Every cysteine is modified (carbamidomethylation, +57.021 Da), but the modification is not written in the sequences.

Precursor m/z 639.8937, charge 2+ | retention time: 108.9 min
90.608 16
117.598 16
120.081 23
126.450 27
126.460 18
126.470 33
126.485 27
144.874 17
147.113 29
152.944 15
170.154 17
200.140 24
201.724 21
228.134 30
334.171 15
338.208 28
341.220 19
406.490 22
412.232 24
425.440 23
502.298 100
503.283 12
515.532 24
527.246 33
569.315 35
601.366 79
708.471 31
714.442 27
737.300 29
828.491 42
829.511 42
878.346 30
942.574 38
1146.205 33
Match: [Gln->pyro-Glu]-QIILNLVGNAIK
Estimated confidence: 99%
PTMs: cyclisation to pyroglutamate on the N-terminus | Chemical formula: C59H103N15O16 | Matched intensity: 30% | Bonds covered: 5 of 11 | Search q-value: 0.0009 | Source protein: histidine kinase (SMACR_00616, A0A8S8ZHC5) | Residues: 827-838 | Taxon: Sordaria macrospora | Order not shown by the fragments: Q1-I3, N5-L6, G8-I11
Explained peaks:
147.113: y1
338.208: b3
341.220: int. ILN
502.298: y5
601.366: y6
828.491: y8

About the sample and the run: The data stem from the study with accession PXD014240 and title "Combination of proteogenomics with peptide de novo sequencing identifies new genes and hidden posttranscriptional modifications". Sample: Sordaria macrospora. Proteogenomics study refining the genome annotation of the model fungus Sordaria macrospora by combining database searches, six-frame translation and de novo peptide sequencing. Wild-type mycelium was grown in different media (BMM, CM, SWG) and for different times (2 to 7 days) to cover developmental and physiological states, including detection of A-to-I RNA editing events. Conditions of this sample: strain: R19027 (wild type); genotype: wild type; genome: PRJNA391581; material: mycelium; time: 7 days; medium: BMM liquid medium; method: trypsin digestion, pH 8. The digestion used trypsin.